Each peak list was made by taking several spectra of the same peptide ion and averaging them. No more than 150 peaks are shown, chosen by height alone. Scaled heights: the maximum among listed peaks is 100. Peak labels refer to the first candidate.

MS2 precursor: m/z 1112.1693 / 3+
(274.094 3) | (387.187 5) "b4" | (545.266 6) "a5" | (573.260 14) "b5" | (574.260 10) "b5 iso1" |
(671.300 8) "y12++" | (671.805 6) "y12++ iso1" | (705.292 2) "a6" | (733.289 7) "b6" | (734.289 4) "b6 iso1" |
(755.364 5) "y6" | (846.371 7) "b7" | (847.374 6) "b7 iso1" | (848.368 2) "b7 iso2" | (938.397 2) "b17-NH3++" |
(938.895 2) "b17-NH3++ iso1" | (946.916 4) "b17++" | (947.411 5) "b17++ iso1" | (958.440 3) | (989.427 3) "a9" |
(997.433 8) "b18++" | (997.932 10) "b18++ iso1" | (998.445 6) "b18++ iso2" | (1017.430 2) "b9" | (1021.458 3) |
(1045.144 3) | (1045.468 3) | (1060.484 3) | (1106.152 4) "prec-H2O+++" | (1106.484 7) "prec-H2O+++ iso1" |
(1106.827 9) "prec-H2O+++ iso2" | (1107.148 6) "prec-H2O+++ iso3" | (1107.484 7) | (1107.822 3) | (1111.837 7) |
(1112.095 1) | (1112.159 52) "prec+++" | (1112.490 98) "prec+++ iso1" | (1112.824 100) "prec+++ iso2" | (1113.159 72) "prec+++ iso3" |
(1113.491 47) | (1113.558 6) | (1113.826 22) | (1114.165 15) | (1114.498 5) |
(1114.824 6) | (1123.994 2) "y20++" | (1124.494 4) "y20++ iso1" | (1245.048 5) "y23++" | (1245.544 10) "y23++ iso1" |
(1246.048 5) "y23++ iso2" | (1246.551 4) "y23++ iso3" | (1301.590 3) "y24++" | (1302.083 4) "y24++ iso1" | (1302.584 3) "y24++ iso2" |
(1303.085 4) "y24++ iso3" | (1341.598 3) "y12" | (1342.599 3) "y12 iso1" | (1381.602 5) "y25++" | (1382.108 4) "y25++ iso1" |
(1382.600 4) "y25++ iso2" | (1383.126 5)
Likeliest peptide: SDALWC(+57.02)LGNAQTSHGFFTPDTAMANEFFAK, 90%
Backbone bonds with an ion: 9 of 29
Order not fixed by the main ion series: S1-L4, G8-N9, Q11-F17, P19-A24, N25-K30

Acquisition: Material from Zea mays was analysed. Tandem mass spectra were obtained by CID.